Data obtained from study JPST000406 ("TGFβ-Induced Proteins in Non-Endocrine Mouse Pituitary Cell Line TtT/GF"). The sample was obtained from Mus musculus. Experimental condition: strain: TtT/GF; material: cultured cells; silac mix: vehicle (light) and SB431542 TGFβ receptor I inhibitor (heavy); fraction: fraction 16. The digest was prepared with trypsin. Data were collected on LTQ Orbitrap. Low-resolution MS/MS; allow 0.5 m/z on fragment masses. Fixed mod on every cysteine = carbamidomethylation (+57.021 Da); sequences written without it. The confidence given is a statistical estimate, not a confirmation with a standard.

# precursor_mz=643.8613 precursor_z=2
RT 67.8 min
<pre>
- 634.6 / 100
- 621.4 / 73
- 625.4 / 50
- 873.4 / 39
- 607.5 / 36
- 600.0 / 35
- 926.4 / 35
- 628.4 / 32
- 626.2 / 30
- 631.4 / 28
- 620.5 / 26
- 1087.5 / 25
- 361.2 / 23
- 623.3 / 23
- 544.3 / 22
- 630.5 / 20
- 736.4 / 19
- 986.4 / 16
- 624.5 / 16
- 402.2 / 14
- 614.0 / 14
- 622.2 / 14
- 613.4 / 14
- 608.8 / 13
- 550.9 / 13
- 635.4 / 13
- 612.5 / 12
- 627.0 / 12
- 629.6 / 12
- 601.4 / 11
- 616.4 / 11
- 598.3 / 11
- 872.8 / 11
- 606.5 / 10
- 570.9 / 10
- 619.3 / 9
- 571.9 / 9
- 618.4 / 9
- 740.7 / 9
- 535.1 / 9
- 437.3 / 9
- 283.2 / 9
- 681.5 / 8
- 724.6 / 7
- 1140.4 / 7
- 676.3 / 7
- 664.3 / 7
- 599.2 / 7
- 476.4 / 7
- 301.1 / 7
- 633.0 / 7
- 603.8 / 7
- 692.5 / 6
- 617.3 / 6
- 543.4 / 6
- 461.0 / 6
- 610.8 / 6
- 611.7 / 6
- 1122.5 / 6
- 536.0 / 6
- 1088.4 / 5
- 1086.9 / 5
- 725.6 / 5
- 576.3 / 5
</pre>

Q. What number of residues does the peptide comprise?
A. 11 residues in total.

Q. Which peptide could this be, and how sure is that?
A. AQTLHLFDTLK
Posterior probability: 99%

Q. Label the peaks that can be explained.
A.
361.2 y3+
476.4 y4+
623.3 y5+
736.4 y6+
873.4 y7+
437.3 y7++
986.4 y8+
1087.5 y9+
544.3 y9++
301.1 b3+
664.3 b6+
926.4 b8+
570.9 b10++
1122.5 b10-H2O+
634.6 precursor-H2O++
1088.4 y9+ iso1

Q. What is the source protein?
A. Neuroblastoma amplified sequence (Nbas, E9Q411), residues 1708 to 1718.

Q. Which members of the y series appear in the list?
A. y3, y4, y5, y6, y7, y8 and y9.